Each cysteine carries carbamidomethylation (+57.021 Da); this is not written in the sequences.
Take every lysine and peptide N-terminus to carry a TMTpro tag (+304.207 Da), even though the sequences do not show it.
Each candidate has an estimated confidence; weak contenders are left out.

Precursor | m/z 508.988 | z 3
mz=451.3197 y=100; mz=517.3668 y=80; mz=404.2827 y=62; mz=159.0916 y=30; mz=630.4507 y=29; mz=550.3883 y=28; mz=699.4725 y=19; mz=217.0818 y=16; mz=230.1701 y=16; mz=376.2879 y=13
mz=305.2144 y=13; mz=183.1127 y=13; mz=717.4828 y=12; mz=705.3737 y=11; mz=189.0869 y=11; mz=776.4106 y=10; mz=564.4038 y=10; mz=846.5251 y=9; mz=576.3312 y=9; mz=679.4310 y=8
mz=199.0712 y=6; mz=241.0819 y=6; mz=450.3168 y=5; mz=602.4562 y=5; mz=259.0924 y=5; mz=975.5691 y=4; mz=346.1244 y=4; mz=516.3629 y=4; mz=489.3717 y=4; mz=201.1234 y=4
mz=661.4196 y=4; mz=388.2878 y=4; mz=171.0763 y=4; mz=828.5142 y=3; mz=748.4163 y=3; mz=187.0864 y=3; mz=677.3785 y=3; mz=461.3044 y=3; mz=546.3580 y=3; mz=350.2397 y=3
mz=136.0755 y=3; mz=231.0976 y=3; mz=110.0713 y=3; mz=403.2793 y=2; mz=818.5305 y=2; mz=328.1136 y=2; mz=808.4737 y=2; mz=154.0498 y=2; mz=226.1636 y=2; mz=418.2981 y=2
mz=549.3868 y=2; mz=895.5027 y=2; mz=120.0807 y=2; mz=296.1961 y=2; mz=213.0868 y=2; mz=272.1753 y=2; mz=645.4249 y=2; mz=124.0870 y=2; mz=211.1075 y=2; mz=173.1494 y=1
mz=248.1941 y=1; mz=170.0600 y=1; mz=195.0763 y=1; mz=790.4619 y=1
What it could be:
1) VLISEEVK	99%
Modifications: only the fixed ones; Monoisotopic mass: 1523.9420 Da; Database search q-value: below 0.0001; Organism: Homo sapiens; Neutral mass: 1523.942 Da; Stretches of unproven order: none
Peak labels: y1 at 451.32; b2 at 517.37; b1 at 404.28; b3 at 630.45; y2 at 550.39; b4-18 at 699.47; int(SE) at 217.08; a1 at 376.29; tag ion at 305.21; int(IS-18) at 183.11; b4 at 717.48; int(SE-28) at 189.09; b5 at 846.53; y3 at 679.43; int(SE-18) at 199.07; int(EE-18) at 241.08; a3 at 602.46; int(EE) at 259.09; b6 at 975.57; int(SEE) at 346.12; a2 at 489.37; int(IS) at 201.12; y3-18 at 661.42; b5-18 at 828.51; int(EE-28) at 231.10; a5 at 818.53; int(SEE-18) at 328.11; y4 at 808.47; y1^2 at 226.16; y5 at 895.50; y4-18 at 790.46

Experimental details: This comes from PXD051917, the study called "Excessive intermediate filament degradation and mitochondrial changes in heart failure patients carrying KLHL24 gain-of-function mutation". Biological source: Homo sapiens. Cardiomyocytes were lysed in SDS, reduced, alkylated, digested with trypsin, labelled with TMTpro, pooled and split into 20 high-pH fractions. FFPE heart tissue was digested label-free. Both were run on nanoLC C18 with Orbitrap Exploris 480 DDA. Protease: trypsin. Which instrument and fragmentation? Orbitrap Exploris 480 and HCD.